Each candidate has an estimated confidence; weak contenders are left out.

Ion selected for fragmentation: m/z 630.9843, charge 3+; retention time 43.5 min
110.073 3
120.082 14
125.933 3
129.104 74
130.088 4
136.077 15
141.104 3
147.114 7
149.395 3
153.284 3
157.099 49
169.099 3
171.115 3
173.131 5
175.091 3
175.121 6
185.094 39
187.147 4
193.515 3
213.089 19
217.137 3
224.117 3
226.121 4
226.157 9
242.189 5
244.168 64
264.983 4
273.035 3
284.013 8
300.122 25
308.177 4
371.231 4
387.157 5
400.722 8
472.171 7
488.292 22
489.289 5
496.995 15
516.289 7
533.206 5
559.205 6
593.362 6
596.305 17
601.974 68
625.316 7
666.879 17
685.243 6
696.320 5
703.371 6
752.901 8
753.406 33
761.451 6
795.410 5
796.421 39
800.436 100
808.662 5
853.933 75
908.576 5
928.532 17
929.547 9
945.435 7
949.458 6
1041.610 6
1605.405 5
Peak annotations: y1+ = 147.11, y2+ = 244.17, y4+ = 488.29, y7+ = 800.44, y7++ = 400.72, y8+ = 928.53, y9+ = 1041.61, y12++ = 666.88, y14++ = 752.90, y15++ = 796.42, y16++ = 853.93, y17+++ = 601.97, b2+ = 185.09, b3+ = 300.12, b4+ = 387.16, b6+ = 559.21, y1-H2O+ = 129.10, y1-NH3+ = 130.09, y2-H2O+ = 226.16, b8-H2O+ = 685.24, a2+ = 157.10, precursor-NH3+++ = 625.32, int. PD = 213.09, int. QP = 226.12, int. LK = 242.19, int. PDSGD = 472.17, imm. F = 120.08
Best candidate: SPDSGDGSFLKPSQPFPK
Match confidence: 99%
Not ruled out: none
PTMs: none; Chemical formula: C85H127N21O28; Theoretical neutral mass: 1889.9159 Da; Mass error: +8.0 ppm; Protein: Homologous recombination OB-fold protein (HROB, Q8N3J3); Position in protein: 574-591; Taxon: Homo sapiens; Measured neutral mass: 1889.931 Da; Residues the ladder does not order: G5-D6, G7-F9, P12-Q14, P15-F16

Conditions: The analysed material came from Homo sapiens. The spectra were recorded with HCD fragmentation.